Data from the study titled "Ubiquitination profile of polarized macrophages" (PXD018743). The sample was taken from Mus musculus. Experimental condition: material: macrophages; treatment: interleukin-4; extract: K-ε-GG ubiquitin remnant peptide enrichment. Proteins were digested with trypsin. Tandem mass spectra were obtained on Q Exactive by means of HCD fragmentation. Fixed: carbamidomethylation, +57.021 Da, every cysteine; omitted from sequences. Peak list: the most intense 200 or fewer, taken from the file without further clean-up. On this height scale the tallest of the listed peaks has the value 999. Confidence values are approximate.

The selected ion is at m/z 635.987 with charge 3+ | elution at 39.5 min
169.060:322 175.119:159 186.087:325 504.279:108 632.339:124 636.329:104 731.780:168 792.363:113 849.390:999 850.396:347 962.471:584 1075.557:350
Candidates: {"GQTSNTK(gg)LLGCQSIER": 0.99}
Modifications: a diglycine remnant of ubiquitin on K7
Theoretical neutral mass: 1904.9374 Da
Matched intensity: 93%
Observed mass: 1904.939 Da
Peaks accounted for: 169.060 b2-NH3 | 175.119 y1 | 186.087 b2 | 504.279 y4 | 632.339 y5 | 792.363 y6 | 849.390 y7 | 850.396 y7 isotope | 962.471 y8 | 1075.557 y9